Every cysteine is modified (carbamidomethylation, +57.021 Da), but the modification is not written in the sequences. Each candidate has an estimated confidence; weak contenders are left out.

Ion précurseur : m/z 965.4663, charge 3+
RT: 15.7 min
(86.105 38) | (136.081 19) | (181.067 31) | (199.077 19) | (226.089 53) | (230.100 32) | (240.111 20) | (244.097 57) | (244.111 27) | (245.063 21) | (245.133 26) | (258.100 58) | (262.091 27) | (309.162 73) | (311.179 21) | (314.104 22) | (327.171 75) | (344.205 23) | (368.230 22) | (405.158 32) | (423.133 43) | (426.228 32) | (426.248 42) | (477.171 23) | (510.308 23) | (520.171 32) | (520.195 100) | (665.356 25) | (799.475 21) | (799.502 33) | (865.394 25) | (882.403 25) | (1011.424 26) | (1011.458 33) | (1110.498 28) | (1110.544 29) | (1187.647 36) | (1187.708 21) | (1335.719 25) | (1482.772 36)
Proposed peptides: {"ENIPTQVVSAPCFDLLVEQDESYLK": "tentative"}
Observed mass: 2893.377 Da
Assigned peaks: 244.097 b2+; 865.394 y7-NH3+; 882.403 y7+; 1011.458 y8+; 1110.544 y9+

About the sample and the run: Experimental condition: organism: Helicobacter pylori. Digestion of the proteins employed trypsin.